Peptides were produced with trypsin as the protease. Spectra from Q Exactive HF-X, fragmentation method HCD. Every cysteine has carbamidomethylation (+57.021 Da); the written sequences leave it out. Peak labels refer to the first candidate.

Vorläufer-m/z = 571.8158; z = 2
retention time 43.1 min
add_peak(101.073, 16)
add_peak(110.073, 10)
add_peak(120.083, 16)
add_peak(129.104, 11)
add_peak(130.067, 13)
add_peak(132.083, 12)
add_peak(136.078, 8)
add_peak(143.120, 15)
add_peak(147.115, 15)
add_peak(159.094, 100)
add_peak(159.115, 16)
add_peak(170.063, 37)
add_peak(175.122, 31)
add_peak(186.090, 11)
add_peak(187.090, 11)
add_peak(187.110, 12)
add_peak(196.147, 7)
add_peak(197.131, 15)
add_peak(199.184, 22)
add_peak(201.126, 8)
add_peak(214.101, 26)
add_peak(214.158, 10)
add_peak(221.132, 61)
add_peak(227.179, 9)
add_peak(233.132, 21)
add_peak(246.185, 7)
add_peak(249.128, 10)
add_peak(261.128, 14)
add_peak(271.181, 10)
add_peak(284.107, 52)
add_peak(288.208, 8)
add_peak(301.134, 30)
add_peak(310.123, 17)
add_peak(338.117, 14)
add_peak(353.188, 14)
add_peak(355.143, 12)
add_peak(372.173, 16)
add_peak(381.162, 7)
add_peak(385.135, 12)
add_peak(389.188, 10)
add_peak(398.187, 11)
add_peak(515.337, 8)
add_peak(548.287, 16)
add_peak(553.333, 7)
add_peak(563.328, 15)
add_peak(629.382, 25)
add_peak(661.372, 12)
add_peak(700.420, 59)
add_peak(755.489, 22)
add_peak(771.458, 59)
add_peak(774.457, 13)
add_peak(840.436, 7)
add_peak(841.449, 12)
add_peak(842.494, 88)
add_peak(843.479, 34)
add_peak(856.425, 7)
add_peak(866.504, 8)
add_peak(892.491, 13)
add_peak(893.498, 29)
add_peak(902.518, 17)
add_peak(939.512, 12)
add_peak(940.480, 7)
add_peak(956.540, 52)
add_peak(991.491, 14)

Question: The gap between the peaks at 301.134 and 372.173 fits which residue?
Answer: A gap of 71.039 fits alanine (A), residue mass 71.037.

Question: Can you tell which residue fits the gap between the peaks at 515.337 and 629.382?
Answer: Taking the difference yields 114.045, in agreement with asparagine (N), residue mass 114.043.

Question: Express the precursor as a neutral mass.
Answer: Computed: 1141.617 Da. Method: (m/z − 1.00728) × 2.

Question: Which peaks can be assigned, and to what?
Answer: y1 at 175.122; y2 at 288.208; y4 at 515.337; y5 at 629.382; y6 at 700.420; y7 at 771.458; y8 at 842.494; y9 at 956.540; b2 at 301.134; b3 at 372.173; y2-NH3 at 271.181; y9-NH3 at 939.512; b2-NH3 at 284.107; b3-NH3 at 355.143; int. NA at 186.090; int. LI-CO at 199.184; int. LI at 227.179; Imm-W at 159.094

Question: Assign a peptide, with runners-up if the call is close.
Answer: WNAAANNLIR [99%]
Probably co-isolated: QLQLLTNSAR, charge 2, m/z 572.34; its peaks: y5 at 548.287; y6 at 661.372; y7 at 774.457; y8 at 902.518